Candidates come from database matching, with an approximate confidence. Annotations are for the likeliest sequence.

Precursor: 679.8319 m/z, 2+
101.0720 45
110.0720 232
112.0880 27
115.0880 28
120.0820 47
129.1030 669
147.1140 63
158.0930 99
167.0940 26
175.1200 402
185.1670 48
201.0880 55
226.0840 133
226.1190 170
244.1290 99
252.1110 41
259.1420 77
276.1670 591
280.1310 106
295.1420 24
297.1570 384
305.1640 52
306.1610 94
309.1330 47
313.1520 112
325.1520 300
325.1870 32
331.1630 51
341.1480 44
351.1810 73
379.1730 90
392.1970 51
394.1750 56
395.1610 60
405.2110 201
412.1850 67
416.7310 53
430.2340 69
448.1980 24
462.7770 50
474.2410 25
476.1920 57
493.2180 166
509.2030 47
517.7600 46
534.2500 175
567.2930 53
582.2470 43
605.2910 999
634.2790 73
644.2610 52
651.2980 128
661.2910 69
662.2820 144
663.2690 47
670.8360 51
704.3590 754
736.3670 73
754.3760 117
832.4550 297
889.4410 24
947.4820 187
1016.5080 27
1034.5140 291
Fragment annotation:
175.1200: y1 +R
276.1670: y2 +T
405.2110: y3 +E
534.2500: y4 +E
605.2910: y5 +A
704.3590: y6 +V
832.4550: y7 +K
416.7310: y7++
947.4820: y8 +D
474.2410: y8++
1034.5140: y9 +S
517.7600: y9++
567.2930: y10++ +V
226.0840: b2 +[-17.0265]-QN
325.1520: b3 +V
412.1850: b4 +S
754.3760: b7 +DKV
158.0930: y1-NH3
259.1420: y2-NH3
1016.5080: y9-H2O
394.1750: b4-H2O
395.1610: b4-NH3
509.2030: b5-H2O
736.3670: b7-H2O
297.1570: a3
201.0880: internal-AE
244.1290: internal-DK
313.1520: internal-SDK-H2O
331.1630: internal-SDK
430.2340: internal-VSDK
101.0720: immonium Q
112.0880: immonium R-NH3
ID: [-17.0265]-QNVSDKVAEETR
Reliability: firm
Not ruled out: n/a
Calculated mass: 1357.6474 Da; Precursor error: +1.4 ppm; Matched intensity: 68%; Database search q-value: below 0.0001; Protein match: Triosephosphate isomerase (tpi-1, Q7S2Z9); Protein positions: 194-205; Protein's organism: Neurospora crassa

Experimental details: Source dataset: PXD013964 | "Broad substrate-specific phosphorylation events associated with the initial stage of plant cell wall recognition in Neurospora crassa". The material is from Neurospora crassa. Sample conditions: strain: FGSC 2489; genotype: wild type; medium: Vogel's salts, pre-grown on 2% sucrose; treatment: cellobiose; dose: 0.5%; time: 2 minute. enzyme=trypsin. MS used: Q Exactive.